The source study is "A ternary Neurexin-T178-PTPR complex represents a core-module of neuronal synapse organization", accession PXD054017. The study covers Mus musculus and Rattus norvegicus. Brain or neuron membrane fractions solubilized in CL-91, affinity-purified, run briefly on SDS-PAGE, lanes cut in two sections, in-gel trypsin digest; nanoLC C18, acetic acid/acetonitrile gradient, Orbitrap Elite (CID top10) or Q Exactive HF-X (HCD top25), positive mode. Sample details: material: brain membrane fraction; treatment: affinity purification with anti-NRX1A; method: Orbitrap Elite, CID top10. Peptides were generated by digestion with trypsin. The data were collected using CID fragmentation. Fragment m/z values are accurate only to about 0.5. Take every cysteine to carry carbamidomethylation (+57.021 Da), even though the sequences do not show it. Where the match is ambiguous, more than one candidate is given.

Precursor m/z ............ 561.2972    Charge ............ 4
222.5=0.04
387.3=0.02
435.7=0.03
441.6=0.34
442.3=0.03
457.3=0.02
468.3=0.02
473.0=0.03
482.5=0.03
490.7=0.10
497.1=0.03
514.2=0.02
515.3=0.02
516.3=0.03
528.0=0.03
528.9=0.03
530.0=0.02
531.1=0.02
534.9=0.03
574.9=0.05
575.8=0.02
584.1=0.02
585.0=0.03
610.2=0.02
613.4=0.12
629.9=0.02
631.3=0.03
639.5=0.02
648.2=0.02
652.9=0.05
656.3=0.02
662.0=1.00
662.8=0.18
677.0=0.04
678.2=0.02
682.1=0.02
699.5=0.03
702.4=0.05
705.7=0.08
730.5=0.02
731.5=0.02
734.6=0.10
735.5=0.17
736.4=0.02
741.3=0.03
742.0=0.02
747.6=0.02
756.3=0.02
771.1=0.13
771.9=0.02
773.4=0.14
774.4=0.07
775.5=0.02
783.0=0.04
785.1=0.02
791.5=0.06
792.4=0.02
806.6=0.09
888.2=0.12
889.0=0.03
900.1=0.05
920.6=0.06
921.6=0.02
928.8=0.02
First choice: KEPLYAAFPGSHLTNGDLRR (secure, 99%)
Chemical formula: C100H156N30O29
Calculated monoisotopic mass: 2241.1654 Da
Order not fixed by the main ion series: K1-L4, P9-G10, S11-D17, L18-R20
Ion assignments:
y12+++: 441.6
b4+: 468.3
y13+++: 490.7
y10++: 585.0
y11++ or b5-H2O+: 613.4
b5+: 631.3
y12++: 662.0
b6+: 702.4
y13++: 735.5
y14++: 771.1
b7+: 773.4
b7+ isotope: 774.4
y15++: 806.6
y16++: 888.2
b17++: 900.1
b8+: 920.6
b8+ isotope: 921.6